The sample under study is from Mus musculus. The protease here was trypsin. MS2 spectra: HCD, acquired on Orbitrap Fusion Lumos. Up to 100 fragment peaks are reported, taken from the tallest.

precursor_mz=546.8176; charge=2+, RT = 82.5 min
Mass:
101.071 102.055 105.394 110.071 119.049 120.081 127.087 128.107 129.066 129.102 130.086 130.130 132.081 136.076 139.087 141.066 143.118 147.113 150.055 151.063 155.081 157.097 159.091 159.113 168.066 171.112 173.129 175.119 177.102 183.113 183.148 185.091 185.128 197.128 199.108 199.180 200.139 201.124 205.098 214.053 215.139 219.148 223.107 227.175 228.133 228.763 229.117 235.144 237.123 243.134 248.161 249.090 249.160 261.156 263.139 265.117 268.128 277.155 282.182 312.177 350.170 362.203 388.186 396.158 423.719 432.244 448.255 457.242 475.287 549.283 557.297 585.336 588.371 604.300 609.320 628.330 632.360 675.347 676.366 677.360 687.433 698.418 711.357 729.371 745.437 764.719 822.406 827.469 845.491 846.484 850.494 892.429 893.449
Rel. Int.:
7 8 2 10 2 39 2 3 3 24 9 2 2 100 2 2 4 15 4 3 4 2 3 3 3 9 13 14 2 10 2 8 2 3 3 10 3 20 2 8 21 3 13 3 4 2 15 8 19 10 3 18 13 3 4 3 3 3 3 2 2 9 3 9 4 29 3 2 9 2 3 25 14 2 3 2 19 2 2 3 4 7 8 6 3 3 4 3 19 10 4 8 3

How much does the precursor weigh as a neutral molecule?
1091.621 Da, obtained as 2 × (m/z − 1.00728).

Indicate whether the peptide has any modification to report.
No modification to report.

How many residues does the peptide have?
Residue count: 9.

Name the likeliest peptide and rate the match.
#1 ELYVILSQK 99%

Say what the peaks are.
{"Imm-Q": 101.071, "a1+": 102.055, "y1-H2O+": 129.102, "y1-NH3+": 130.086, "Imm-Y": 136.076, "y1+": 147.113, "a2+": 215.139, "b2+": 243.134, "y3+": 362.203, "b3-H2O+": 388.186, "y4+": 475.287, "y5+": 588.371, "y6+": 687.433, "y7+": 850.494}

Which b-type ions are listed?
b2.

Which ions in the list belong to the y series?
y1, y3, y4, y5, y6 and y7.

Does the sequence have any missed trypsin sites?
Missed sites: 0.

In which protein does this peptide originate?
Vacuolar fusion protein CCZ1 homolog (Ccz1, Q8C1Y8), residues 446 to 454.